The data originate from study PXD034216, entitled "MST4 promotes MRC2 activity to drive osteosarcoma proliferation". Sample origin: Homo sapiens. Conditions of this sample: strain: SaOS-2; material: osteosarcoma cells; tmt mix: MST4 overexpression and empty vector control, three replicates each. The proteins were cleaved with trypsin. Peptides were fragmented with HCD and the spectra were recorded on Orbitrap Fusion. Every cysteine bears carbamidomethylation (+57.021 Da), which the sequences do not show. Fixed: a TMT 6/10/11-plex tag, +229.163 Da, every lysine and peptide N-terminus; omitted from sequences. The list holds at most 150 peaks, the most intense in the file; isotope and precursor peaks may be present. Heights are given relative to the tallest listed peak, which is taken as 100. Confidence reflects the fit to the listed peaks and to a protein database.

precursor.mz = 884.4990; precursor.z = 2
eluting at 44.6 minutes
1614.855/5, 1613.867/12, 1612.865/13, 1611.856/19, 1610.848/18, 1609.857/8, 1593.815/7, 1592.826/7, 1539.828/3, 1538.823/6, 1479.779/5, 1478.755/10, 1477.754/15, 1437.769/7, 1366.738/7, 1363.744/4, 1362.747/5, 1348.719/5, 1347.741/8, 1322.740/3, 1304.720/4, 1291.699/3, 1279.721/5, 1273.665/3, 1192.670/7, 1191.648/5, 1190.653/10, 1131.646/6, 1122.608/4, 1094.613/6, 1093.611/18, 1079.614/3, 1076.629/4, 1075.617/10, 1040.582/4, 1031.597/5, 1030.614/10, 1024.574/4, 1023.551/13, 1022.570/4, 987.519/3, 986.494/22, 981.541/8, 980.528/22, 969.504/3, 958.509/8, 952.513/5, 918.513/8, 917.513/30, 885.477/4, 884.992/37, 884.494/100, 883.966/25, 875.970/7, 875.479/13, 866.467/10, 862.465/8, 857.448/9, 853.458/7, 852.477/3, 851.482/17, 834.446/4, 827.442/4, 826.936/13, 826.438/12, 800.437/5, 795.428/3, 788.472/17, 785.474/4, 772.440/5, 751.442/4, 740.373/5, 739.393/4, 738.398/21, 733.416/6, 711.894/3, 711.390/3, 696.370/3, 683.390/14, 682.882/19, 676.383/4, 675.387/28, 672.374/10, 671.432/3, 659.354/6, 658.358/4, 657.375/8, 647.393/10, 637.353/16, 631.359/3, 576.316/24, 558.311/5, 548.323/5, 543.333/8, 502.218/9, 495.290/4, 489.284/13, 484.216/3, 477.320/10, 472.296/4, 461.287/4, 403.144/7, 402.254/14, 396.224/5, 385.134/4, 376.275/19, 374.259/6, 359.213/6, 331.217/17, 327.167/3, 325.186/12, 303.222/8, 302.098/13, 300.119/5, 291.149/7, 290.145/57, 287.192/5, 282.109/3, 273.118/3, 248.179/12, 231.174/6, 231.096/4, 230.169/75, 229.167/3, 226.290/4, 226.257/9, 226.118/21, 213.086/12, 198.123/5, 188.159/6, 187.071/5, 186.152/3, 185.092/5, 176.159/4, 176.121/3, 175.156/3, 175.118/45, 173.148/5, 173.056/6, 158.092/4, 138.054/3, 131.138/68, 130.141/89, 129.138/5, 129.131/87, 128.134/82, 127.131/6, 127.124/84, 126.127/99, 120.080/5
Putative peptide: TASSVIELTCTK
Estimated probability: 0.99
Theoretical neutral mass: 1766.9854 Da; Precursor error: -1.1 ppm; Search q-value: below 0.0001; Protein: Cation-independent mannose-6-phosphate receptor (IGF2R, P11717); Neutral mass: 1766.983 Da; Residues the ladder does not order: none
Peak annotations:
884.49: parent^2+
126.13: reporter ion
130.14: reporter ion
129.13: reporter ion
127.12: reporter ion
128.13: reporter ion
230.17: cleaved tag
131.14: reporter ion
884.99: parent^2+ isotope
917.51: b(7)
675.39: b(5)
576.32: b(4)
980.53: y(6)
738.40: y(4)
376.28: y(1)
1093.61: y(7)
331.22: b(1)
851.48: y(5)
788.47: b(6)
637.35: y(3)
402.25: b(2)
875.48: parent-H2O^2+
489.28: b(3)
647.39: a(5)
477.32: y(2)
1075.62: y(7)-H2O
657.38: b(5)-H2O
918.51: b(7) isotope
303.22: a(1)
875.97: parent-NH3^2+
1366.74: y(10)
1192.67: y(8)
1437.77: y(11)
374.26: a(2)
231.17: cleaved tag isotope
1094.61: y(7) isotope
127.13: reporter ion
1131.65: b(9)
1348.72: y(10)-H2O
548.32: a(4)
558.31: b(4)-H2O
1279.72: y(9)
129.14: reporter ion
1076.63: y(7)-H2O isotope
461.29: a(3)
834.45: y(5)-NH3
1273.67: b(10)-H2O
631.36: y(9)-H2O^2+